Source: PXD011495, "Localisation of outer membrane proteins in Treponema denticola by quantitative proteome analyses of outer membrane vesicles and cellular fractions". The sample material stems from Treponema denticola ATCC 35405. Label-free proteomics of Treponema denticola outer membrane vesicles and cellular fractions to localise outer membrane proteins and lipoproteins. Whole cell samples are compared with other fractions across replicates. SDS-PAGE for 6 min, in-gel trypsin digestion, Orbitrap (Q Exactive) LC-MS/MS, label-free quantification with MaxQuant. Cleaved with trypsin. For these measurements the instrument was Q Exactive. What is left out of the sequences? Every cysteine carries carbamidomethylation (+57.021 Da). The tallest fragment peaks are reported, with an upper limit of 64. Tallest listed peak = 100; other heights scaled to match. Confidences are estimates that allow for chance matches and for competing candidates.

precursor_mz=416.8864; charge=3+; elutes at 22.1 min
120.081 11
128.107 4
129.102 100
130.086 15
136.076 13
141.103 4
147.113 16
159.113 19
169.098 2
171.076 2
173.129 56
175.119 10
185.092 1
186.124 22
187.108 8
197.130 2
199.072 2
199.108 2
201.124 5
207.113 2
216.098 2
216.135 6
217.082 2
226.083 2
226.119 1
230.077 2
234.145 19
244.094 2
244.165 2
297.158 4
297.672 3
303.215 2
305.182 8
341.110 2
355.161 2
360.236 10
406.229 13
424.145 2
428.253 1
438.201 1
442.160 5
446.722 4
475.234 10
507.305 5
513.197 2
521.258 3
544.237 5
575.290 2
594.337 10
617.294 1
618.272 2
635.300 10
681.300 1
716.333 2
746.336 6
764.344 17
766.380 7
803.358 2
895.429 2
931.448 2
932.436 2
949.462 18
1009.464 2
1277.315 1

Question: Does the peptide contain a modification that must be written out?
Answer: Modifications to report: none.

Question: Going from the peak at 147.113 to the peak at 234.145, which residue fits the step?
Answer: With a residue mass of 87.032, serine (S) matches the gap of 87.032.

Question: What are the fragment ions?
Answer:
- 147.113: y1 +K
- 234.145: y2 +S
- 305.182: y3 +A
- 406.229: y4 +T
- 521.258: y5 +D
- 635.300: y6 +N
- 764.344: y7 +E
- 446.722: y8++ +K
- 949.462: y9 +G
- 475.234: y9++
- 575.290: y11++ +SI
- 187.108: b2 +VS
- 129.102: y1-H2O
- 130.086: y1-NH3
- 216.135: y2-H2O
- 617.294: y6-H2O
- 618.272: y6-NH3
- 746.336: y7-H2O
- 931.448: y9-H2O
- 932.436: y9-NH3
- 169.098: b2-H2O
- 159.113: a2
- 428.253: int. IGKE

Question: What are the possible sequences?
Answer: {"VSIGKENDTASK": 0.99}

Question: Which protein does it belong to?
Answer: Chaperone protein ClpB (clpB, Q73K92), residues 427 to 438.

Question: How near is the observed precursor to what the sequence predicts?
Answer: Since the calculated m/z is 416.8859, the error works out to +1.3 ppm.

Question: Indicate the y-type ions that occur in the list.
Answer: y1, y2, y3, y4, y5, y6, y7, y8, y9 and y11.

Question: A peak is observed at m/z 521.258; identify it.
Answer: The ion at m/z 521.258 is y5, corresponding to the last 5 residues (DTASK), charge 1+.